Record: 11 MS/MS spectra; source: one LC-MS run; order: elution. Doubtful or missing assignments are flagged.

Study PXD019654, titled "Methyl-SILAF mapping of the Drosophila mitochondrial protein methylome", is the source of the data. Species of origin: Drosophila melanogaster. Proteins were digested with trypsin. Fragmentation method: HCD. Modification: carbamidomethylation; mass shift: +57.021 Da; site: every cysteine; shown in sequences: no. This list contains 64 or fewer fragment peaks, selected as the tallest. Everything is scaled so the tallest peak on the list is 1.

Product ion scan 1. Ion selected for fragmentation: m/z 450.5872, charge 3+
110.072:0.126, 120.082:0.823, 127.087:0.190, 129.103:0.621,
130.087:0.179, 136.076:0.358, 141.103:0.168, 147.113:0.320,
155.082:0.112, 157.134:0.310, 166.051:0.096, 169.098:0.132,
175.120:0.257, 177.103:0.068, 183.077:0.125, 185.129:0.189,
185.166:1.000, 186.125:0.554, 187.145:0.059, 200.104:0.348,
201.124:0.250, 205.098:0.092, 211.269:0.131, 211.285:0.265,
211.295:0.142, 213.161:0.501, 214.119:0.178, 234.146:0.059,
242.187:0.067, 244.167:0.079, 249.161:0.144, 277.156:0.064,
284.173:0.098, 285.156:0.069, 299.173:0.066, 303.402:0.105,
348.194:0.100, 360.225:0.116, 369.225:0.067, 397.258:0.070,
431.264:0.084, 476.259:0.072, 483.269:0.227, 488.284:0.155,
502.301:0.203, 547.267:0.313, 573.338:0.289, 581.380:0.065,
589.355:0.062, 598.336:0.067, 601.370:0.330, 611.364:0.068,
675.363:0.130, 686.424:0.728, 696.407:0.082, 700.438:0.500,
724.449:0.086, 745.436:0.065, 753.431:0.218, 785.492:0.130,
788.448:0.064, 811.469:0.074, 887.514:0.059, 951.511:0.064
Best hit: NVAIYLKPM[Oxidation]QR with an M+1 precursor
Estimated probability: 90%
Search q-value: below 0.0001 | Species: Drosophila melanogaster | Order not fixed by the main ion series: N1-V2, P8-Q10
Matched peaks: immonium Y at 136.076; y1 at 175.120; a2 at 186.125; b2 at 214.119; b3 at 285.156; y7++ at 476.259; y4-CH4SO at 483.269; y4 at 547.267; y5-CH4SO at 611.364; y5 at 675.363; y6-CH4SO at 724.449; y6 at 788.448; y7-CH4SO at 887.514; y7 at 951.511

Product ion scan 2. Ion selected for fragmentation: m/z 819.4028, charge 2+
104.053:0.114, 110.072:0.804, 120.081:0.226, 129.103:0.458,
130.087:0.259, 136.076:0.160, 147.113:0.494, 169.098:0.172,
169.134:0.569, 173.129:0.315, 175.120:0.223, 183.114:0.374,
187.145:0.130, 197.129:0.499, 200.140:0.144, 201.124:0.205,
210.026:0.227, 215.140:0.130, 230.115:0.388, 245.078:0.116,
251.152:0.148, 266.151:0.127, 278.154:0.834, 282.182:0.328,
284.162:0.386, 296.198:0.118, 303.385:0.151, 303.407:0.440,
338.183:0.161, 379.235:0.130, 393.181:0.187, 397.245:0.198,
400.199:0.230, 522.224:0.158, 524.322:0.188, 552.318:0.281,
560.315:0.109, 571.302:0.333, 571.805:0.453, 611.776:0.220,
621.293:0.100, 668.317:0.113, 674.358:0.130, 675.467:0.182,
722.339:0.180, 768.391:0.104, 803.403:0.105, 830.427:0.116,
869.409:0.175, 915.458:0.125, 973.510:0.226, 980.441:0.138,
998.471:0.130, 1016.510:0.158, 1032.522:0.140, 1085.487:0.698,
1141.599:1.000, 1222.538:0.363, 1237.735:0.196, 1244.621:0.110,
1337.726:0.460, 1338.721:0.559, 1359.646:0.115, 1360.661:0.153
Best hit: LTSLHSEFTVEDMK with an M+1 precursor
Estimated probability: 99%
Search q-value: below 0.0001 | Species: Drosophila melanogaster | Order not fixed by the main ion series: L1-T2, S6-E7
Matched peaks: immonium M at 104.053; immonium H at 110.072; immonium F at 120.081; y1-H2O at 129.103; y1-NH3 at 130.087; y1 at 147.113; SL-CO internal at 173.129; SL-H2O internal at 183.114; a2 at 187.145; b2-H2O at 197.129; SL internal at 201.124; b2 at 215.140; ED internal at 245.078; LH internal at 251.152; y2 at 278.154; b3-H2O at 284.162; SLH internal at 338.183; y3 at 393.181; b4-H2O at 397.245; y4 at 522.224; a5 at 524.322; b5 at 552.318; y10++ at 611.776; y5 at 621.293; y11++ at 668.317; y6 at 722.339; b7 at 768.391; y7 at 869.409; b8 at 915.458; y8-H2O at 980.441; b9 at 1016.510; y9 at 1085.487; y10 at 1222.538; b11 at 1244.621; b12 at 1359.646; b12 isotope at 1360.661

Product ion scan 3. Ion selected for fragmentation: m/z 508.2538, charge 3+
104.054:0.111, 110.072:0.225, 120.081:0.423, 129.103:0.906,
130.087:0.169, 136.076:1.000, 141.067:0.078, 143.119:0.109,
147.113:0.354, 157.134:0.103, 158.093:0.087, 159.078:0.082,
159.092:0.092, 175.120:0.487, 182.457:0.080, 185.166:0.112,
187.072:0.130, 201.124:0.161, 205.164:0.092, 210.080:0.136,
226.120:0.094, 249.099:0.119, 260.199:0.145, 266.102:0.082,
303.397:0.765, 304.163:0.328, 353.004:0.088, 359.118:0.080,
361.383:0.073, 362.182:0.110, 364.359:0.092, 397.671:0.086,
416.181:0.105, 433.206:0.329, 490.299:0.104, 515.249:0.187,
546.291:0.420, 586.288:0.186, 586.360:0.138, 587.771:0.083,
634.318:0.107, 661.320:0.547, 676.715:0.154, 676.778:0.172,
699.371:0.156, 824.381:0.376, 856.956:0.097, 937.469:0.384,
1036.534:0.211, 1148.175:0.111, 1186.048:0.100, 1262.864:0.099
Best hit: AN[Deamidated]GDKVLYDLEER
Estimated probability: 98%
Precursor mass error: +5.6 ppm | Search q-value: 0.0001 | Order not fixed by the main ion series: A1-N2, G3-D4
Matched peaks: immonium Y at 136.076; y1-NH3 at 158.093; a2 at 159.078; y1 at 175.120; b2 at 187.072; y2 at 304.163; b4 at 359.118; y3-NH3 at 416.181; y3 at 433.206; y4 at 546.291; b6 at 586.288; y5 at 661.320; b7 at 699.371; y6 at 824.381; y7 at 937.469; y8 at 1036.534

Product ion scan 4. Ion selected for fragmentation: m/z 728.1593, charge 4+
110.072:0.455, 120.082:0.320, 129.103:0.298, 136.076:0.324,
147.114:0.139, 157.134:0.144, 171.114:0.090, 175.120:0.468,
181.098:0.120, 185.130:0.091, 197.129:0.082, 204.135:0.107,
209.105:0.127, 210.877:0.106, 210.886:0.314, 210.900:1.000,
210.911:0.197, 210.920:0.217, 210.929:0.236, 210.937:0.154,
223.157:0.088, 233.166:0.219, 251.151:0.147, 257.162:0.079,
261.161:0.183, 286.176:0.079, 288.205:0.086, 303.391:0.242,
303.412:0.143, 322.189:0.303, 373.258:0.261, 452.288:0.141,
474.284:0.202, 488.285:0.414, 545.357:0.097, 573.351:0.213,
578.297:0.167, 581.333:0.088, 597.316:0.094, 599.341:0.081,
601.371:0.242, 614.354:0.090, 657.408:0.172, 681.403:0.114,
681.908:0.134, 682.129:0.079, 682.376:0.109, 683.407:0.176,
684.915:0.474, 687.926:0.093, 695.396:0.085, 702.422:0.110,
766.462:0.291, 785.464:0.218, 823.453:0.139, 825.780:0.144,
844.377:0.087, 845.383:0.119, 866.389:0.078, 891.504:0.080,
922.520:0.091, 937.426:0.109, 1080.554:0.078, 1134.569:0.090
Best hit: IAHINTEHVRPLYTVLEHQQLQLR with an M+1 precursor
Estimated probability: 90%
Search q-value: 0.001 | Species: Drosophila melanogaster | Order not fixed by the main ion series: I1-A2, I4-T14, V15-E17, Q20-Q22
Matched peaks: immonium H at 110.072; immonium Y at 136.076; a2 at 157.134; y1 at 175.120; b2 at 185.130; y2 at 288.205; b3 at 322.189; y5 at 657.408; y6 at 785.464; b14++ at 823.453; y7 at 922.520

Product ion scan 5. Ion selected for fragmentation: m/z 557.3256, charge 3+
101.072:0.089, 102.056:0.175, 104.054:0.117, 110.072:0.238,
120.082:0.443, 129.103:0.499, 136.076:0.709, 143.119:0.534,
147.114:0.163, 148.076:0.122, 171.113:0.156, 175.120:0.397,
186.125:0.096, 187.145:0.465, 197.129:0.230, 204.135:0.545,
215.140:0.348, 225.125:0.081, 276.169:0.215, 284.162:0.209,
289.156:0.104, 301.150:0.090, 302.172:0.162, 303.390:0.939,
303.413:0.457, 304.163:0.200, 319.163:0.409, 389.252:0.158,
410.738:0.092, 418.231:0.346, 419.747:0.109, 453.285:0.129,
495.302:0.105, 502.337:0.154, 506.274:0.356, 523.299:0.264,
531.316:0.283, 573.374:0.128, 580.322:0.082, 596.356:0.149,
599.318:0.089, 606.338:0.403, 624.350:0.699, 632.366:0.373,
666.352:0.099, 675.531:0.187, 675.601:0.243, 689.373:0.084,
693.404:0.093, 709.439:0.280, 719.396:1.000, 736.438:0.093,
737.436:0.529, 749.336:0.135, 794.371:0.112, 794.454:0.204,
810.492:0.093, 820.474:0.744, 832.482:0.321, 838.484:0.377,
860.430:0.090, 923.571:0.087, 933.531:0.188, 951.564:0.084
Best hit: LRD[Dehydrated]GVTLTLSTLVDGK
Estimated probability: 80%
Matched peaks: y1-H2O at 129.103; y1 at 147.114; y2-H2O at 186.125; TL-CO internal at 187.145; TL-H2O internal at 197.129; y2 at 204.135; TL internal at 215.140; TLS-H2O internal at 284.162; y3-H2O at 301.150; TLS internal at 302.172; b6-NH3++ at 304.163; y3 at 319.163; b8-H2O++ at 410.738; y4 at 418.231; b8++ at 419.747; b5-NH3 at 506.274; b5 at 523.299; y5 at 531.316; a6 at 596.356; b6-H2O at 606.338; b6 at 624.350; y6 at 632.366; a7 at 709.439; y7 at 719.396; b7 at 737.436; a8 at 810.492; b8-H2O at 820.474; y8 at 832.482; b8 at 838.484; a9 at 923.571; y9 at 933.531; b9 at 951.564

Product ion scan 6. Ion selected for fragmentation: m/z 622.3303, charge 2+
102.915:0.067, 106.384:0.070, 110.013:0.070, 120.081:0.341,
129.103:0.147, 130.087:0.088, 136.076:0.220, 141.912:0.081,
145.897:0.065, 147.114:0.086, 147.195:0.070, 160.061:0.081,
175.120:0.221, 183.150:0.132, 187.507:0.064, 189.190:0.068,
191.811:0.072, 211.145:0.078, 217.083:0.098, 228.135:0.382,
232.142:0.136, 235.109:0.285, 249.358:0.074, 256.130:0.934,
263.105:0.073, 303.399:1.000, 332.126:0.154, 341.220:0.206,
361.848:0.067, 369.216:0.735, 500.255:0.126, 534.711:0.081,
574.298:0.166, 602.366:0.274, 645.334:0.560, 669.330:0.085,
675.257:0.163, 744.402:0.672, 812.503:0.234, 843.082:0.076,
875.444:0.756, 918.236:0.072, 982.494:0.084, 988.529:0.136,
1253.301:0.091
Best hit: [Formyl]-NILMVANEVGR
Estimated probability: 85%
Precursor mass error: +5.6 ppm | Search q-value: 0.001 | Species: Drosophila melanogaster | Order not fixed by the main ion series: N1-I2, N7-V9
Matched peaks: y1 at 175.120; a2 at 228.135; y2 at 232.142; b2 at 256.130; a3 at 341.220; b3 at 369.216; b4 at 500.255; y5 at 574.298; y6 at 645.334; y7 at 744.402; y8 at 875.444; y9 at 988.529

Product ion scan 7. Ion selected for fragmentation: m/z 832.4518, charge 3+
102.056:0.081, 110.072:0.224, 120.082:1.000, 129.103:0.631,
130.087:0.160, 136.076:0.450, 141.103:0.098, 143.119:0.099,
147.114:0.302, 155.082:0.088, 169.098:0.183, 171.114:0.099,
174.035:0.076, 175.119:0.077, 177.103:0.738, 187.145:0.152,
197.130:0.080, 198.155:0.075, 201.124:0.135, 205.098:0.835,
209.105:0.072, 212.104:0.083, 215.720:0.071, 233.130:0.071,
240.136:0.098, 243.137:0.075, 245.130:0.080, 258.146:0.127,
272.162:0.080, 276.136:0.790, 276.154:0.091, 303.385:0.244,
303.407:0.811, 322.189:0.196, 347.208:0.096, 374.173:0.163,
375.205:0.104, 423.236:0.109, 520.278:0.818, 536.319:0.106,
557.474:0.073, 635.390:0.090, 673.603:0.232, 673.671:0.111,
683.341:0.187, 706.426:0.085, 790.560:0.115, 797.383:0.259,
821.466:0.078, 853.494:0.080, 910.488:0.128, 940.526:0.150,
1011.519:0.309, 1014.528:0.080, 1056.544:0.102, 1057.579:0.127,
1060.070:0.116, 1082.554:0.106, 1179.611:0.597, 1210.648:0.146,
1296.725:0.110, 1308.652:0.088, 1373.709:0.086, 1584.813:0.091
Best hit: GFAVTLAHIFKEPATINYPFEK with an M+2 precursor
Estimated probability: 99%
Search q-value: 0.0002 | Species: Drosophila melanogaster | Order not fixed by the main ion series: G1-F2, T5-F10, T15-I16, P19-F20
Matched peaks: immonium E at 102.056; immonium H at 110.072; immonium F at 120.082; y1-H2O at 129.103; y1-NH3 at 130.087; immonium Y at 136.076; PA-CO internal at 141.103; AV-CO internal at 143.119; y1 at 147.114; PA internal at 169.098; AV internal at 171.114; a2 at 177.103; VT internal at 201.124; b2 at 205.098; AH internal at 209.105; PF internal at 245.130; y2-H2O at 258.146; AVT internal at 272.162; b3 at 276.136; y2 at 276.154; LAH internal at 322.189; a4 at 347.208; PFE internal at 374.173; b4 at 375.205; TLAH internal at 423.236; y4 at 520.278; y5 at 683.341; y6 at 797.383; y8 at 1011.519; b10 at 1057.579; y18++ at 1060.070; y9 at 1082.554; y10 at 1179.611; b12-H2O at 1296.725; y11 at 1308.652

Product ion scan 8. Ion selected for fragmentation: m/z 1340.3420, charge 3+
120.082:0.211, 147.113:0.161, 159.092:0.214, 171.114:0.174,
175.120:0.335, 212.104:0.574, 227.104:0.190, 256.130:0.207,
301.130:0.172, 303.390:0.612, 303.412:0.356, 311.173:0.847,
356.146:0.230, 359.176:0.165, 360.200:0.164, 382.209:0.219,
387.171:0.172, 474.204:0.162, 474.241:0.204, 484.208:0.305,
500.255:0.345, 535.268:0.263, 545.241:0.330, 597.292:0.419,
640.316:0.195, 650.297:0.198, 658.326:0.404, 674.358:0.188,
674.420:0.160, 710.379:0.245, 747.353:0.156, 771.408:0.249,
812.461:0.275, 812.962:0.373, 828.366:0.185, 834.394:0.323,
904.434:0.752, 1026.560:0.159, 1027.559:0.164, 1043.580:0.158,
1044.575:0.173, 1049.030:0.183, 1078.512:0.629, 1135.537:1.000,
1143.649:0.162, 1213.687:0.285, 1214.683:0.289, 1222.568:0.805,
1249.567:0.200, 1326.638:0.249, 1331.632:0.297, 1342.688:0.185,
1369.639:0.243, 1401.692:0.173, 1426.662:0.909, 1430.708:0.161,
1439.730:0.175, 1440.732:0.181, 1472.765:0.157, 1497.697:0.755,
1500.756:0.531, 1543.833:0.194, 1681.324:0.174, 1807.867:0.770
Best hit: ASPTGMILMDEVRVPEEQLLPNVAGFSGPFSCLNNAR with an M+2 precursor
Estimated probability: 99%
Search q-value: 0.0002 | Species: Drosophila melanogaster | Order not fixed by the main ion series: A1-P3, T4-M6, M9-R13, P15-L19, P21-V23, P29-F30, C32-L33, N35-A36
Matched peaks: immonium F at 120.082; VA internal at 171.114; y1 at 175.120; PN internal at 212.104; PE internal at 227.104; b3 at 256.130; PNV internal at 311.173; PEE internal at 356.146; y3 at 360.200; PNVA internal at 382.209; PTGM internal at 387.171; y4 at 474.241; PEEQ internal at 484.208; PTGMI internal at 500.255; b6 at 545.241; PEEQL internal at 597.292; b7-H2O at 640.316; b7 at 658.326; PEEQLL internal at 710.379; y6 at 747.353; b8 at 771.408; y7 at 834.394; y17++ at 904.434; b19++ at 1049.030; y9 at 1078.512; y10 at 1135.537; y11 at 1222.568; y12 at 1369.639; b13 at 1401.692; y13 at 1426.662; a14 at 1472.765; y14 at 1497.697; b14 at 1500.756; y17 at 1807.867

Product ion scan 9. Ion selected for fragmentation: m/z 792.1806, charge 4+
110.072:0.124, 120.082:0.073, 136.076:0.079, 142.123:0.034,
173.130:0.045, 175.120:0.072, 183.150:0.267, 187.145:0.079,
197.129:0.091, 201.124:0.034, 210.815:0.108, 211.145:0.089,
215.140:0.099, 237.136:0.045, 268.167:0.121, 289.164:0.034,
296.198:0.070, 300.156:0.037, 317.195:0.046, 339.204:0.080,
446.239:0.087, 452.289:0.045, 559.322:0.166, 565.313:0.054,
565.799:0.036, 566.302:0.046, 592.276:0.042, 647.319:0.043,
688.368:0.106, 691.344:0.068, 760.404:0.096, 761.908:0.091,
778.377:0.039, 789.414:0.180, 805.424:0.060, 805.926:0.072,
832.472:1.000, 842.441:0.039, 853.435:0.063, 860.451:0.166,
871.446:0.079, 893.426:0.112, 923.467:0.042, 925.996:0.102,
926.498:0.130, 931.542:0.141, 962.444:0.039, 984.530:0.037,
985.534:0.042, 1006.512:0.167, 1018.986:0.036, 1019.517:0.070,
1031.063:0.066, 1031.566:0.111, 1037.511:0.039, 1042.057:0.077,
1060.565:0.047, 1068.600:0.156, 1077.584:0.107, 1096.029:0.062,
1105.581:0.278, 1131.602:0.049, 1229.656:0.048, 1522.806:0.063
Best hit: ITVAEVEEIVPIGALSPDEIHVPGIYINR plus a sodium ion in place of a proton (+21.982 Da), site not determined
Estimated probability: 40%
Matched peaks: immonium H at 110.072; immonium Y at 136.076; TV-CO internal at 173.130; y1 at 175.120; PI-CO internal at 183.150; a2 at 187.145; b2-H2O at 197.129; TV internal at 201.124; PI internal at 211.145; b2 at 215.140; HV internal at 237.136; PIG internal at 268.167; y2 at 289.164; b3-H2O at 296.198; VAE internal at 300.156; PIGA internal at 339.204; PIGAL internal at 452.289; y4 at 565.313; PDEIH internal at 592.276; PDEIHV internal at 691.344; y13++ at 761.908; y14++ at 805.424; y14++ isotope at 805.926; y7 at 832.472; b8 at 893.426; y17++ at 925.996; y17++ isotope at 926.498; y8 at 931.542; y27+++ at 984.530; b9 at 1006.512; y19++ at 1031.063; y19++ isotope at 1031.566; y9 at 1068.600; a10 at 1077.584; b10 at 1105.581; y13 at 1522.806

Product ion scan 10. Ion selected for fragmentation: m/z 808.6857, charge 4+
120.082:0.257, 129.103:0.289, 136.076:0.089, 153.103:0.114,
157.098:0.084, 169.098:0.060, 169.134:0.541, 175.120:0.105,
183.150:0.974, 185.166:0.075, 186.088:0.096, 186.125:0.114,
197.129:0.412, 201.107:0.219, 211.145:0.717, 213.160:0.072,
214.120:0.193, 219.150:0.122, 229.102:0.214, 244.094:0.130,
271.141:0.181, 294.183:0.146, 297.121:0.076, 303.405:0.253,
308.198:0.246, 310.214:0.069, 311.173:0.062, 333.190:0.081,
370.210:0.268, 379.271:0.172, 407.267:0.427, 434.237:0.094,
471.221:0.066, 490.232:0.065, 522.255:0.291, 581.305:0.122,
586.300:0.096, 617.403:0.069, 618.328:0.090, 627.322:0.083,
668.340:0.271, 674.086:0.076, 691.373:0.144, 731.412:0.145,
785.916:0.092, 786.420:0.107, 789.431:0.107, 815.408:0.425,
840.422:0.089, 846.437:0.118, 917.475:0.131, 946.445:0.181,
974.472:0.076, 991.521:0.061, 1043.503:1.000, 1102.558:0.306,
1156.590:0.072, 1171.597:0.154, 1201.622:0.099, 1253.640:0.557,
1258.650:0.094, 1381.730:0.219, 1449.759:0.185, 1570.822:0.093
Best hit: KFVNEIDAGQVGVNVPIPVPLPMFSFTGTR with an M+2 precursor
Estimated probability: 95%
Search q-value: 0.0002 | Order not fixed by the main ion series: K1-E5, G9-Q10, V13-V15, P16-I17, P18-V19, G28-T29
Matched peaks: immonium F at 120.082; y1 at 175.120; DAG internal at 244.094; GVN internal at 271.141; PVP internal at 294.183; PIP internal at 308.198; VPI internal at 310.214; NVP internal at 311.173; y3 at 333.190; VGVN internal at 370.210; VPIP internal at 407.267; y4 at 434.237; FVNE internal at 490.232; y9++ at 522.255; y5 at 581.305; PIPVPL internal at 617.403; b5 at 618.328; y11++ at 627.322; y6 at 668.340; b6 at 731.412; b15++ at 785.916; b15++ isotope at 786.420; y7 at 815.408; b7 at 846.437; b8 at 917.475; y8 at 946.445; y9 at 1043.503; b10 at 1102.558; y10 at 1156.590; b11 at 1201.622; y11 at 1253.640; b12 at 1258.650; y13 at 1449.759; b15 at 1570.822

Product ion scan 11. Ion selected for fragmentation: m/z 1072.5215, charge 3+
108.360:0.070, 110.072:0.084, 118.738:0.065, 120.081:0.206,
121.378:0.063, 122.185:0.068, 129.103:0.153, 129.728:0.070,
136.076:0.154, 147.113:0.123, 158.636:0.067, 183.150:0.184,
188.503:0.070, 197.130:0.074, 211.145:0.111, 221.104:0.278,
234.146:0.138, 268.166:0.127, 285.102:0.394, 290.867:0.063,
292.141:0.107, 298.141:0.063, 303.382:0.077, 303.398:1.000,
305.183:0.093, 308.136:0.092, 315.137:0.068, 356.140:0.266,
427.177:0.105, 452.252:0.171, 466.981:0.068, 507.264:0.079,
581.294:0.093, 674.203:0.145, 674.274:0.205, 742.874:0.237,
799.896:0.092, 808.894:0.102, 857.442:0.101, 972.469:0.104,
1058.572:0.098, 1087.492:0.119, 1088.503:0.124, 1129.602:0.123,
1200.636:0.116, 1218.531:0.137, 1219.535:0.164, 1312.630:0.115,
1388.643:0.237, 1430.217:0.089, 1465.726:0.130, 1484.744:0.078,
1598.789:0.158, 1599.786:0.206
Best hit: M[Oxidation]HAAYIRPGGVSLDMPLGLMDDIYEFASK with an M+2 precursor
Estimated probability: 98%
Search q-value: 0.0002 | Species: Drosophila melanogaster | Order not fixed by the main ion series: M1-H2, Y5-D14, P16-L17, G18-L19, I23-Y24
Matched peaks: immonium H at 110.072; immonium F at 120.081; y1-H2O at 129.103; immonium Y at 136.076; y1 at 147.113; PL-CO internal at 183.150; PL internal at 211.145; b2-CH4SO at 221.104; y2 at 234.146; PLG internal at 268.166; b2 at 285.102; b3-CH4SO at 292.141; y3 at 305.183; b3 at 356.140; b4 at 427.177; y4 at 452.252; y5 at 581.294; b14++ at 742.874; y14++ at 799.896; y7 at 857.442; y8 at 972.469; y9 at 1087.492; y9 isotope at 1088.503; y10 at 1218.531; y10 isotope at 1219.535; y12 at 1388.643; b14 at 1484.744; y14 at 1598.789; y14 isotope at 1599.786